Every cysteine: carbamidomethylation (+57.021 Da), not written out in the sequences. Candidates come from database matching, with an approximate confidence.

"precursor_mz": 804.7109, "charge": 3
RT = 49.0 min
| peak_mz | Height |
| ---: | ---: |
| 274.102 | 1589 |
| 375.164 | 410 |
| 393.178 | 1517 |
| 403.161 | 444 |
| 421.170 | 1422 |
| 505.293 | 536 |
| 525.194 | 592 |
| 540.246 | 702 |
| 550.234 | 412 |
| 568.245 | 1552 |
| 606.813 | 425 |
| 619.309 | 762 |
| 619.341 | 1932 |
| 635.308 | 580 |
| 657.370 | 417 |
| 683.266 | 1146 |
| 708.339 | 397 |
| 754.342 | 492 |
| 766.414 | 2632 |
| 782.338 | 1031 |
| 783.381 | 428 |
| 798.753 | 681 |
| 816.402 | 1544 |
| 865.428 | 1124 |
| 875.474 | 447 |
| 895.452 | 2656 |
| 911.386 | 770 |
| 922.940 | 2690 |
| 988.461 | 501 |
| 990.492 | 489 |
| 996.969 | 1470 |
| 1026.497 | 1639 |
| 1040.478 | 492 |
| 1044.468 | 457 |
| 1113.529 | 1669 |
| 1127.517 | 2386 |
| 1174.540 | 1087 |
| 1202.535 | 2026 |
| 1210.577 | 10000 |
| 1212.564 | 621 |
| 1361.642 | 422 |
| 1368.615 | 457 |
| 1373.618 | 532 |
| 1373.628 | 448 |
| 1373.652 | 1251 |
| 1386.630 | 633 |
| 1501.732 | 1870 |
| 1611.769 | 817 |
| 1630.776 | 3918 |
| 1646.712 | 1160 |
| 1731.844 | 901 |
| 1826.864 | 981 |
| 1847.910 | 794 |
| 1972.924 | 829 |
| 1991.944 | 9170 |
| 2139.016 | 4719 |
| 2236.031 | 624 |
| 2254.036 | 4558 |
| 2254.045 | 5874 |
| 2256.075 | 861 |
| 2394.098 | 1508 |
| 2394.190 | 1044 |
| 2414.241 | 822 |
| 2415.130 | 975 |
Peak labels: 505.293: y5, 619.341: y6, 766.414: y7, 895.452: y8, 1026.497: y9, 1113.529: y10, 1210.577: y11, 1373.652: y12, 1501.732: y13, 1630.776: y14, 865.428: y15^2, 922.940: y16^2, 1991.944: y17, 2139.016: y18, 2254.036: y19, 1127.517: y19^2, 274.102: b3, 421.170: b4, 568.245: b5, 683.266: b6, 782.338: b7, 911.386: b8, 1202.535: b10, 1386.630: b12, 1646.712: b14, 1826.864: y16-18, 2236.031: y19-18, 403.161: b4-18, 550.234: b5-18, 1368.615: b12-18, 393.178: a4, 540.246: a5, 754.342: a7, 1174.540: a10, 525.194: int DFFD
Top candidate: SADFFDVEKYPSMEFNSASIK
Match confidence: 99%
Formula: C109H158N24O36S
Theoretical neutral mass: 2411.0991 Da
Matched intensity: 73%
Cleavages seen: 15 of 20
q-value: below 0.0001
From protein: Polyisoprenoid-binding protein (D1632_16935, A0A3M7L5X8)
Protein positions: 89-109
Residues the ladder does not order: S1-A2, S17-K21

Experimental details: The sample is from Chryseobacterium nematophagum. Overnight culture supernatants were filtered and proteins precipitated with TCA, then digested with trypsin by FASP. Peptides were run by nanoLC on a C18 Aurora column coupled to a timsTOF HT in DDA-PASEF mode. Experimental condition: material: culture supernatant (secreted proteins); genotype: wild type; time: overnight culture; extract: TCA precipitation. Enzymatic digestion was performed using trypsin. These spectra were measured on timsTOF HT.